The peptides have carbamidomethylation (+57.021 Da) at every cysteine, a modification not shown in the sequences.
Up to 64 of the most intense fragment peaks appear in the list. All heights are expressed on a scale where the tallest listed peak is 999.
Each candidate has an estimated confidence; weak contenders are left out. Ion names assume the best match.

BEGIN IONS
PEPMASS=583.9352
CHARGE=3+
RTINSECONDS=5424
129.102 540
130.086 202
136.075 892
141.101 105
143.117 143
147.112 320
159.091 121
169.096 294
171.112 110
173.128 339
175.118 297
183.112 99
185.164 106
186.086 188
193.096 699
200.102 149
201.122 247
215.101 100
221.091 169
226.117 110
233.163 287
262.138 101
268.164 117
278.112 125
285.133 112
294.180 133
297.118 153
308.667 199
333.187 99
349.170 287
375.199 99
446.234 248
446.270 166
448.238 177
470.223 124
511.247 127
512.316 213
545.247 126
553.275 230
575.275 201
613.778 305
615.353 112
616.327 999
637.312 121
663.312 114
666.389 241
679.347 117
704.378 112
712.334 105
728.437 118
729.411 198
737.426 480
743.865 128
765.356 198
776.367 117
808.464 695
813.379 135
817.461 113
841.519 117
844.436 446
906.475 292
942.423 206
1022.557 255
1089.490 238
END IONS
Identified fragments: y1 +R 175.12 | y3 +AE 375.20 | y4 +A 446.23 | y5 +E 575.28 | y6 +H 712.33 | y7 +T 813.38 | y8 +E 942.42 | y9 +F 1089.49 | y9^2 545.25 | y10^2 +H 613.78 | y11^2 +V 663.31 | y13^2 +GF 765.36 | b2 +GY 221.09 | b3 +G 278.11 | a2 193.10 | imm. Y 136.08
Top hit: GYGFVHFETHEAAER (99%)
Precursor error: -3.9 ppm | Share of listed intensity explained: 29% | Backbone bonds with an ion: 12 of 14 | Protein: Polyadenylate-binding protein (pabpc1a, A0A671V875) | Taxon: Sparus aurata
Probably co-isolated: KGVNLPGAAVDLPAVSDK, charge 3, m/z 584.33; its peaks: y1 147.11 | y2 262.14 | y3 349.17 | y4 448.24 | b5 512.32 | y6 616.33 | b7 666.39 | y7 729.41 | b8 737.43 | b9 808.46 | y8 844.44 | b11 1022.56

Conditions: Sample origin: Sparus aurata. Recorded for this sample: material: skin mucus; treatment: hypoxia. Digestion protease: trypsin. Tandem mass spectra were obtained on Q Exactive.